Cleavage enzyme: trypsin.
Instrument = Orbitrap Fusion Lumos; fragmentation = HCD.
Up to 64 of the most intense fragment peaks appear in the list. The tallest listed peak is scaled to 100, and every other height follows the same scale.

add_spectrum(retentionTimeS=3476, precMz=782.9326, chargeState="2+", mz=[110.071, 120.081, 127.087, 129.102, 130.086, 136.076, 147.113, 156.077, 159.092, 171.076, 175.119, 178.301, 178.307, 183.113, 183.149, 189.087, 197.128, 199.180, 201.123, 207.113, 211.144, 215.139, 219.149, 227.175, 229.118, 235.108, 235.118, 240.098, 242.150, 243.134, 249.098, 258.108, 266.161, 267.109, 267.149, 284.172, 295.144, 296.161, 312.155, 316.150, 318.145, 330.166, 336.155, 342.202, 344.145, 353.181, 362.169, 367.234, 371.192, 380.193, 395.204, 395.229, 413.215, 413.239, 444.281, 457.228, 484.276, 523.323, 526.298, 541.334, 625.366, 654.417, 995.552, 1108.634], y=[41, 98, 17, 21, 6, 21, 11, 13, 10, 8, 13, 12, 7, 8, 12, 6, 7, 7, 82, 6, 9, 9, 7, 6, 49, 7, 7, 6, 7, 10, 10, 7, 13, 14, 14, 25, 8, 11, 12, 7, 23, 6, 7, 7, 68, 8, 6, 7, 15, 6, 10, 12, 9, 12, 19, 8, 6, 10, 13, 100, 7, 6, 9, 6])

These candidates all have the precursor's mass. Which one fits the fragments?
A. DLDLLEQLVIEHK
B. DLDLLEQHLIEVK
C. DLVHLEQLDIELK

A, sequence DLDLLEQLVIEHK.

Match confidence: firm
Fragment annotation: 110.071 [imm. H] | 129.102 [y1-18] | 130.086 [y1-17] | 147.113 [y1] | 201.123 [a2] | 229.118 [b2] | 266.161 [y2-18] | 284.172 [y2] | 316.150 [a3] | 342.202 [int(LDL)] | 344.145 [b3] | 353.181 [int(LEQ-18)] | 371.192 [int(LEQ)] | 380.193 [int(IEH)] | 395.204 [y3-18] | 413.215 [y3] | 457.228 [b4] | 484.276 [int(LLEQ)] | 526.298 [y4] | 625.366 [y5] | 995.552 [y8] | 1108.634 [y9]